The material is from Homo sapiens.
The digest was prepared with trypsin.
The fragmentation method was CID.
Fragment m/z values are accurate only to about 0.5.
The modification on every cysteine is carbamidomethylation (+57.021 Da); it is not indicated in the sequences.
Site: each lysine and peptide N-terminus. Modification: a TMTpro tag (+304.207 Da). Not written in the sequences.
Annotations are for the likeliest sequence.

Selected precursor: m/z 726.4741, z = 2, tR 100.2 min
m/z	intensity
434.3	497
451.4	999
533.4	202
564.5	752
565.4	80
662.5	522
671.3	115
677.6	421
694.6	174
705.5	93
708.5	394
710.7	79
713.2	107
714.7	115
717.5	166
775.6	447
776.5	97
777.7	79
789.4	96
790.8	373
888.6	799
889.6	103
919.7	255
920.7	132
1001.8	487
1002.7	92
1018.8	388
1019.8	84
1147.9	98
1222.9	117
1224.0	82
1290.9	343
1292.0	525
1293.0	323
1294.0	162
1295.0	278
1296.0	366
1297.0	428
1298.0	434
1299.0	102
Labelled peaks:
y1 +K	451.4
y2 +L	564.5
y3 +L	677.6
y4 +L	790.8
y5 +E	919.7
y6 +V	1018.8
b1 +E	434.3
b2 +V	533.4
b3 +E	662.5
b4 +L	775.6
b5 +L	888.6
b6 +L	1001.8
precursor-H2O^2	717.5
y2+i	565.4
b4+i	776.5
b5+i	889.6
y5+i	920.7
b6+i	1002.7
y6+i	1019.8
Peptide matches:
  EVELLLK [0.99]
Modifications: only the fixed ones
Monoisotopic mass: 1450.9256 Da
Error: +5.5 ppm
Intensity explained: 60%
Source protein: Capping protein, Arp2/3 and myosin-I linker protein 2 (CARMIL2, Q6F5E8)
Position in protein: 24-30
Observed mass: 1450.934 Da